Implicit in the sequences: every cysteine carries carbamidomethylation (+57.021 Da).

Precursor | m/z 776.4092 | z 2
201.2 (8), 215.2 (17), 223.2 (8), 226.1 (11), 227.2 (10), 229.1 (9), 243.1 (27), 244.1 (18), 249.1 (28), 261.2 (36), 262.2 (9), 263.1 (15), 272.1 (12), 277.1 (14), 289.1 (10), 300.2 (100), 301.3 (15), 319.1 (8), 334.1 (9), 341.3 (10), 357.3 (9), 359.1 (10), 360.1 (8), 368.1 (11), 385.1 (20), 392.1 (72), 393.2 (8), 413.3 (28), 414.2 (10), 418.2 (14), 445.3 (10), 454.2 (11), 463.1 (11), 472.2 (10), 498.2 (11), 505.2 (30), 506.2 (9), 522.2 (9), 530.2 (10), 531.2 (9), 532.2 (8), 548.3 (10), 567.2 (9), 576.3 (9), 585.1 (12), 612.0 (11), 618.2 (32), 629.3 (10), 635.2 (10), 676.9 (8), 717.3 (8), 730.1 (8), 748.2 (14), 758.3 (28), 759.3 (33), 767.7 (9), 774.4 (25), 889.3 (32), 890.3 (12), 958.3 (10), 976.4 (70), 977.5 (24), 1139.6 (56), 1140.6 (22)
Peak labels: 261.2 -> y2 +NK, 392.1 -> y3 +M, 505.2 -> y4 +I, 618.2 -> y5 +L, 717.3 -> y6 +V, 774.4 -> y7 +G, 889.3 -> y8 +N(deam), 445.3 -> y8 2+, 976.4 -> y9 +S, 1139.6 -> y10 +Y, 300.2 -> b3 +GLE, 413.3 -> b4 +L, 576.3 -> b5 +Y, 243.1 -> y2-H2O, 272.1 -> a3, 385.1 -> a4, 548.3 -> a5, 635.2 -> a6, 393.2 -> y3 isotope, 414.2 -> b4 isotope, 506.2 -> y4 isotope, 890.3 -> y8 isotope, 977.5 -> y9 isotope, 1140.6 -> y10 isotope
Plausible peptides:
1) GLELYSN(deam)GVLIMNK (confidence 0.99)
Modified residues: deamidation on N7
Mass error: +1.6 ppm
Intensity explained: 58%
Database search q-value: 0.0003
Species: Bacillus subtilis
Measured neutral mass: 1550.804 Da
Stretches of unproven order: G1-E3, N13-K14

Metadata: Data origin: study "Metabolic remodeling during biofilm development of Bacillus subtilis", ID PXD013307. The sample was obtained from Bacillus subtilis subsp. subtilis NCIB 3610 = ATCC 6051 = DSM 10. Enzyme: trypsin. Ions fragmented via HCD. The fragment scans are low resolution (about ±0.5 m/z).